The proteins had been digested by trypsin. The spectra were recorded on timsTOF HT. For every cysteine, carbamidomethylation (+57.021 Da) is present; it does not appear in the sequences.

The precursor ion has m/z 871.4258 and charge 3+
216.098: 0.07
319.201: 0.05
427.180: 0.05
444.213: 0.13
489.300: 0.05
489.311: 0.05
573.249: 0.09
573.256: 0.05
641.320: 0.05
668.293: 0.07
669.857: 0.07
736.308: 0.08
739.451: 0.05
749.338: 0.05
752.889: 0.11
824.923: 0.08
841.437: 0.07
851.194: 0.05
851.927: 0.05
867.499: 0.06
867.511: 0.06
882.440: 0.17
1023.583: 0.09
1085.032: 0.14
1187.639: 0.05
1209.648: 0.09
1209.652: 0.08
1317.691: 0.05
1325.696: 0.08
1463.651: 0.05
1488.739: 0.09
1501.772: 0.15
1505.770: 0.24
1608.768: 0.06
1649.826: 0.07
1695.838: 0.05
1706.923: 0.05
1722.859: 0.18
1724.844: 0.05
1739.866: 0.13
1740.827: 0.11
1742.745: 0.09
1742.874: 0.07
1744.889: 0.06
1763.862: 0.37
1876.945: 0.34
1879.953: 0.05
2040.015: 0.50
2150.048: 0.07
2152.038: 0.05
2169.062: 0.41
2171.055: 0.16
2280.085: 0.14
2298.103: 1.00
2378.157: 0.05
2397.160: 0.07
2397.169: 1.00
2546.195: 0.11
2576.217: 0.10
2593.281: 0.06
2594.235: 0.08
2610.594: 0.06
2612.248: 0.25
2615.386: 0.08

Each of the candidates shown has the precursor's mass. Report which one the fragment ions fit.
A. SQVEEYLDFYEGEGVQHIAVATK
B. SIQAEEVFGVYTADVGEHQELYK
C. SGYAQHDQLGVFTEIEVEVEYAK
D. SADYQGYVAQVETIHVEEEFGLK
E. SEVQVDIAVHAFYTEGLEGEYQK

Which one? A, SQVEEYLDFYEGEGVQHIAVATK. Matched b and y ions: 21 for A, 0 for B, 0 for C, 0 for D and 4 for E.

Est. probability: 0.99
What each peak is:
y3 319.201
y5 489.300
y7 739.451
y8 867.499
y10 1023.583
y12 1209.652
y13(2+) 669.857
y14 1501.772
y15(2+) 824.923
y16 1763.862
y16(2+) 882.440
y17 1876.945
y18 2040.015
y19 2169.062
y19(2+) 1085.032
y20 2298.103
y21 2397.160
b2 216.098
b4 444.213
b5 573.249
b6 736.308
y19-17 2152.038
y20-18 2280.085
b4-17 427.180
precursor 2612.248